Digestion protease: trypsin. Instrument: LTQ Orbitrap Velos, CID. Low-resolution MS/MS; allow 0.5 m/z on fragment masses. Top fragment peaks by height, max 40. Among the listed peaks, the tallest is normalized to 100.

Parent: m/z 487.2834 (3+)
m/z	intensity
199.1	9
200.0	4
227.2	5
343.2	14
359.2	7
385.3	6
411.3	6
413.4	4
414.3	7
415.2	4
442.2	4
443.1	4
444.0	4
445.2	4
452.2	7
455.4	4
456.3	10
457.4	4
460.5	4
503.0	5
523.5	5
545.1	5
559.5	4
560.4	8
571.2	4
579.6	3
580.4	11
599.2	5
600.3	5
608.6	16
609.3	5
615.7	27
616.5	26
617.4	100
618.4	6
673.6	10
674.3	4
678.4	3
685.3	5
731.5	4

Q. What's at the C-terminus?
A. Arginine, i.e. R.

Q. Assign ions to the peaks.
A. 343.2 y(3) +ASR[Label:13C(6)15N(4)], 456.3 y(4) +L, 571.2 y(5) +D, 685.3 y(6) +N, 411.3 y(7)²⁺ +K[Label:13C(6)15N(2)], 560.4 y(10)²⁺ +NAI, 617.4 y(11)²⁺ +N, 673.6 y(12)²⁺ +I, 227.2 b(2) +LI, 559.5 b(10)²⁺, 608.6 y(11)-H2O²⁺, 199.1 a(2), 457.4 y(4)+i

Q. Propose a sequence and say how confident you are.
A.
* LINNAIK[Label:13C(6)15N(2)]NDLASR[Label:13C(6)15N(4)] 0.99